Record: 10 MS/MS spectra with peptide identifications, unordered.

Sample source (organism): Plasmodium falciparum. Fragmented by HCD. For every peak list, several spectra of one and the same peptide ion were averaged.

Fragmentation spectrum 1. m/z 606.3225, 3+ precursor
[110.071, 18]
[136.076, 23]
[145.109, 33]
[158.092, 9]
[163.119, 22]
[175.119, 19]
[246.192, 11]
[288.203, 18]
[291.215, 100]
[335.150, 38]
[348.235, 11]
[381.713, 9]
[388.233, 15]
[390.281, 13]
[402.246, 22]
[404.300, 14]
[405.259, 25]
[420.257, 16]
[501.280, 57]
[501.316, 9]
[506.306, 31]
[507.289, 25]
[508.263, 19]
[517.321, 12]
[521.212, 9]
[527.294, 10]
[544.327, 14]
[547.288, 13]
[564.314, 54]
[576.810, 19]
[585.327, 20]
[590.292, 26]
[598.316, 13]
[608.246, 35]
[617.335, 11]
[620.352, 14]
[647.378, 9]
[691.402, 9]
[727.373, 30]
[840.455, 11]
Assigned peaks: whole tag = 145.109; y1 = 291.215; y2-NH3 = 388.233; y2 = 405.259; b3 = 501.280; y3 = 506.306; y4 = 620.352; b5 = 727.373; b6 = 840.455
Best match: (itraq4)-NIEPELLDENTNK(itraq4) (99%)
Explained intensity: 36%

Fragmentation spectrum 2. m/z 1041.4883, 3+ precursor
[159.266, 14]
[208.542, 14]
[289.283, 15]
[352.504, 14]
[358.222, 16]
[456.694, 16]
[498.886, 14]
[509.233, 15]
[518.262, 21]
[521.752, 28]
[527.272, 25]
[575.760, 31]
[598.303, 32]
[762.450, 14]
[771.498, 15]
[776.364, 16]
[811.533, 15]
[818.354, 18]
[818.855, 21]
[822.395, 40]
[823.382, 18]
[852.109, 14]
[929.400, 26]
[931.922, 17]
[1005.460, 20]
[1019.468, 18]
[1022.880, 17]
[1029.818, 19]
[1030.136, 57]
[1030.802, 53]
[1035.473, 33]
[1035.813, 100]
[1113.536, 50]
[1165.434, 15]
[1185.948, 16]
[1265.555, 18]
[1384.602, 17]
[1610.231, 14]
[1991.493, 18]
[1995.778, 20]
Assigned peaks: b2 = 358.222; y9-H2O++ = 509.233; y9++ = 518.262; y4 = 527.272; y10++ = 575.760; y5 = 598.303; y14++ = 818.354; y14++ isotope = 818.855; y7 = 822.395; b7 = 929.400; y16++ = 931.922; y17++ = 1005.460; y9 = 1035.473; parent-NH3+++ = 1035.813; b9 = 1113.536; y11 = 1265.555
Best match: (itraq4)-NVNNNDNLAFLNNQQDDNVSHANHTR (90%)
Explained intensity: 51%

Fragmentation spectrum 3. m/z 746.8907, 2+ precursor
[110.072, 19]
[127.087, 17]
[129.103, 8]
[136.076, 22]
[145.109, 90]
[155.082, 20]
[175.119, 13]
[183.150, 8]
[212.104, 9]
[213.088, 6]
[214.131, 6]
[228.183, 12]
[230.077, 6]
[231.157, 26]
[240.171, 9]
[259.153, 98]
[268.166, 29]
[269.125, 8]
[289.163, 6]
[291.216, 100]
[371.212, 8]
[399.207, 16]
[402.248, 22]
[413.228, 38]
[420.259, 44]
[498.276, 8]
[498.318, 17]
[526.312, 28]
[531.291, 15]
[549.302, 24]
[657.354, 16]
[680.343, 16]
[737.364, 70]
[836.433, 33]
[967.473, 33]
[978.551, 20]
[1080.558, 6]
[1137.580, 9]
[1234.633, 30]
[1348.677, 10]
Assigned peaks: int(PG-CO) = 127.087; whole tag = 145.109; int(PG) = 155.082; a1 = 231.157; b1 = 259.153; int(PGI) = 268.166; y1 = 291.216; int(PGIM) = 399.207; y2-H2O = 402.248; b3 = 413.228; y2 = 420.259; int(PGIMV) = 498.276; a4 = 498.318; b4 = 526.312; y3-H2O = 531.291; y3 = 549.302; b5 = 657.354; y4 = 680.343; y5 = 737.364; y6 = 836.433; y7 = 967.473; y8 = 1080.558; y9 = 1137.580; y10 = 1234.633
Best match: (itraq4)-NPGIMVGMEEK(itraq4) (99%)
Explained intensity: 83%

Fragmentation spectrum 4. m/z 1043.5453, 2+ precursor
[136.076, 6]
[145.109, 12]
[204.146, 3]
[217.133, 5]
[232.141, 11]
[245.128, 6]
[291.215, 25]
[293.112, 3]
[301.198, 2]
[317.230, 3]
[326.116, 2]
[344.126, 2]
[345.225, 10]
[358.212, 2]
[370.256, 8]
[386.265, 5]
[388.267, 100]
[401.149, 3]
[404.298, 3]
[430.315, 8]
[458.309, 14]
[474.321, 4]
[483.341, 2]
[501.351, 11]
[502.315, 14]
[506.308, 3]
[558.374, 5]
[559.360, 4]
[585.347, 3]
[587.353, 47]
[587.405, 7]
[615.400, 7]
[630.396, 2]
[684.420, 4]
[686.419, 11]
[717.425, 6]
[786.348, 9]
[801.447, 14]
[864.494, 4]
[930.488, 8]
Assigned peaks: imm. Y = 136.076; whole tag = 145.109; a1 = 204.146; b1 = 232.141; y1 = 291.215; int(EY) = 293.112; a2 = 317.230; b2 = 345.225; y2-H2O = 370.256; y2 = 388.267; a3 = 430.315; b3 = 458.309; y3-H2O = 483.341; y3 = 501.351; a4 = 559.360; b4 = 587.353; y4 = 630.396; b5 = 686.419; y5 = 717.425; b6 = 801.447; y6 = 864.494; b7 = 930.488
Best match: (itraq4)-SILEVDEYEFSELPK(itraq4) (99%)
Explained intensity: 78%

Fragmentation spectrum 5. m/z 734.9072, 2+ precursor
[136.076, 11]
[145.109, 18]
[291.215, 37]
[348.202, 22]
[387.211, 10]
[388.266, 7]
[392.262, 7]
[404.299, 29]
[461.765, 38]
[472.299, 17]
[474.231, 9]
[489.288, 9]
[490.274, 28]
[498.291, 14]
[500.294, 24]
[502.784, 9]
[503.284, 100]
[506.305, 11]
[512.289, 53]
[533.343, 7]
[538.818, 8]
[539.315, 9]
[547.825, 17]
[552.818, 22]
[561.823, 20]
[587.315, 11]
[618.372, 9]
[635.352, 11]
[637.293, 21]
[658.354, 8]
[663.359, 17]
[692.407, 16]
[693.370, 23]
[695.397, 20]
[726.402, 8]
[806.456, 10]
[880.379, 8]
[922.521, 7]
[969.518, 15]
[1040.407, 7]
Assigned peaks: imm. Y = 136.076; whole tag = 145.109; y1 = 291.215; b2 = 387.211; y2 = 404.299; a3 = 472.299; b3 = 500.294; y3 = 533.343; b4 = 663.359; y4 = 693.370; y5 = 806.456; y6 = 969.518
Best match: (itraq4)-QNIYIC(cam)ELK(itraq4) (99%)
Explained intensity: 30%

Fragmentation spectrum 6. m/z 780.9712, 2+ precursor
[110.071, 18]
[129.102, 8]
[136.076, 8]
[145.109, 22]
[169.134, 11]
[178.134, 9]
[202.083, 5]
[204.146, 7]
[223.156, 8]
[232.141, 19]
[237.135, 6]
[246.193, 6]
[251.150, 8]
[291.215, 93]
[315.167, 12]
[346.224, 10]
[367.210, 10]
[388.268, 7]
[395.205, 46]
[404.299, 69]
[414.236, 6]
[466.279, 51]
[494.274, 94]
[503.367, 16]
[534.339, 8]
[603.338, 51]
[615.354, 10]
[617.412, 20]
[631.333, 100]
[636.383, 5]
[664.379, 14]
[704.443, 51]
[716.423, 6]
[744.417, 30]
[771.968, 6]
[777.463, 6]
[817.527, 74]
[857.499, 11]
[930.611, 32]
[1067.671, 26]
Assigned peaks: imm. H = 110.071; imm. Y = 136.076; whole tag = 145.109; int(SN) = 202.083; a1 = 204.146; int(HI-CO) = 223.156; b1 = 232.141; int(VH) = 237.135; int(HI) = 251.150; y1 = 291.215; int(LSN) = 315.167; a2 = 367.210; b2 = 395.205; y2 = 404.299; int(LSNV) = 414.236; a3 = 466.279; b3 = 494.274; y3 = 503.367; y8++ = 534.339; a4 = 603.338; y4 = 617.412; b4 = 631.333; y5 = 704.443; a5 = 716.423; b5 = 744.417; parent-H2O++ = 771.968; y6 = 817.527; b6 = 857.499; y7 = 930.611; y8 = 1067.671
Best match: (itraq4)-SYVHILSNVIK(itraq4) (99%)
Explained intensity: 91%

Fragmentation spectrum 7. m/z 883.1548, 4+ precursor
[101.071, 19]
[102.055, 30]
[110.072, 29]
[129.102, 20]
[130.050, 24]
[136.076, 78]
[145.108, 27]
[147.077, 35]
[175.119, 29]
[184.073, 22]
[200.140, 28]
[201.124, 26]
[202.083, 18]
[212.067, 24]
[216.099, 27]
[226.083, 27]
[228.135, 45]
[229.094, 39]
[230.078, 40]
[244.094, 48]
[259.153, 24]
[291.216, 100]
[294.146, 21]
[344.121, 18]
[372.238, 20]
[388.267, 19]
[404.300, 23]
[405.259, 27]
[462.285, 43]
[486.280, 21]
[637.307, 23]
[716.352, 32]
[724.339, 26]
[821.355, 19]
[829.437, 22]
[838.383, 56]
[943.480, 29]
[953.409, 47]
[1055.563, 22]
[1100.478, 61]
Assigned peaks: imm. E = 102.055; whole tag = 145.108; y1 = 175.119; b1 = 259.153; int(NDN) = 344.121; b2 = 372.238; b3 = 486.280; y5 = 637.307; y6 = 724.339; y7-NH3 = 821.355; y7 = 838.383; y8 = 953.409; b8 = 1055.563; y9 = 1100.478
Best match: (itraq4)-NINDNININNDNFEINEADVFDNSSNNFR (90%)
Explained intensity: 33%

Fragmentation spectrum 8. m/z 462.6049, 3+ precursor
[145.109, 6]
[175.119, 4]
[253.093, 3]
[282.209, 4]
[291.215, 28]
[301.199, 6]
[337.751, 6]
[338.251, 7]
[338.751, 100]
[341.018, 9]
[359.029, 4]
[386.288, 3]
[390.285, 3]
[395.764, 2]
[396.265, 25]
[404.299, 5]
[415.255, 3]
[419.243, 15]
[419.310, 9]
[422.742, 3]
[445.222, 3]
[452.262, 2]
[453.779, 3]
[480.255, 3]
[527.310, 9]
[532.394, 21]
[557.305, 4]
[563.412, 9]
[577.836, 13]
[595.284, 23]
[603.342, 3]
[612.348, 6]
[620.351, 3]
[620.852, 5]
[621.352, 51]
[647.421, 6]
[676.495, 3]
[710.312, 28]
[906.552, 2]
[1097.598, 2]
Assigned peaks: whole tag = 145.109; y2++ = 282.209; y1 = 291.215; y3++ = 338.751; int(IK(itraq4)) = 386.288; y4++ = 396.265; a3 = 452.262; y5++ = 453.779; b3 = 480.255; y6++ = 527.310; y2 = 563.412; y7++ = 577.836; b4 = 595.284; y3 = 676.495; b5 = 710.312; y5 = 906.552
Best match: (itraq4)-STFDDIK(itraq4)K(itraq4) (99%)
Explained intensity: 59%

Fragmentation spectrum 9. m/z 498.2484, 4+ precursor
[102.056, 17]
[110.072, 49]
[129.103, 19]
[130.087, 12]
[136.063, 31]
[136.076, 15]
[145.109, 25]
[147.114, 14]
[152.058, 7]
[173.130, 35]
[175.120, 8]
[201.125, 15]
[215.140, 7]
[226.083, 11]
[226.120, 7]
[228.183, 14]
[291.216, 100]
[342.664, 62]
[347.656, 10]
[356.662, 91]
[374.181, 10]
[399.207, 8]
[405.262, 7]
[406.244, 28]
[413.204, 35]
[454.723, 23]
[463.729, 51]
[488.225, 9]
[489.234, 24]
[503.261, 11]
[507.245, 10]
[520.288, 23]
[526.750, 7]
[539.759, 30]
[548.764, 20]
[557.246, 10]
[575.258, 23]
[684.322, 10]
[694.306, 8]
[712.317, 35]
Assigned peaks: imm. E = 102.056; imm. H = 110.072; whole tag = 145.109; int(IT) = 215.140; y1 = 291.216; b5-H2O++ = 347.656; b5++ = 356.662; b2 = 374.181; y2 = 406.244; b6++ = 413.204; b7-H2O++ = 454.723; b7++ = 463.729; b3 = 488.225; y3-NH3 = 503.261; b8++ = 507.245; y3 = 520.288; b9-H2O++ = 548.764; b4-H2O = 557.246; b4 = 575.258; a5 = 684.322; b5-H2O = 694.306; b5 = 712.317
Best match: (itraq4)-NDNSHITSTLNENDK(itraq4) (99%)
Explained intensity: 65%

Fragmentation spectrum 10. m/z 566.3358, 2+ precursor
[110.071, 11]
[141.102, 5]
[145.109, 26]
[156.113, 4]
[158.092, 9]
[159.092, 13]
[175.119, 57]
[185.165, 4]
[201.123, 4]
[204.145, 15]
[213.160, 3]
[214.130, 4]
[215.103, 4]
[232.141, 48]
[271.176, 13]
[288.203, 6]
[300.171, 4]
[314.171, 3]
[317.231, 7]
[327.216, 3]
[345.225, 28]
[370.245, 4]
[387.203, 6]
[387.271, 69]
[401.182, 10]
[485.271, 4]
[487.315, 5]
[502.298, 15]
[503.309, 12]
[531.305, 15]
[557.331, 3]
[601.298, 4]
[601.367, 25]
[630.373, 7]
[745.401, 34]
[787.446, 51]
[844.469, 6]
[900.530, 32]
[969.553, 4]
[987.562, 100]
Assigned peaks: whole tag = 145.109; y1-NH3 = 158.092; imm. W = 159.092; y1 = 175.119; int(VL-CO) = 185.165; a1 = 204.145; int(VL) = 213.160; int(VD) = 215.103; b1 = 232.141; y2-NH3 = 271.176; y2 = 288.203; int(IW) = 300.171; int(VDV) = 314.171; a2 = 317.231; b2-H2O = 327.216; b2 = 345.225; y3-NH3 = 370.245; y3 = 387.271; int(WVD) = 401.182; y4-NH3 = 485.271; y4 = 502.298; a3 = 503.309; b3 = 531.305; parent-H2O++ = 557.331; y5 = 601.367; b4 = 630.373; b5 = 745.401; y6 = 787.446; b6 = 844.469; y7 = 900.530
Best match: (itraq4)-SIWVDVLR (99%)
Explained intensity: 78%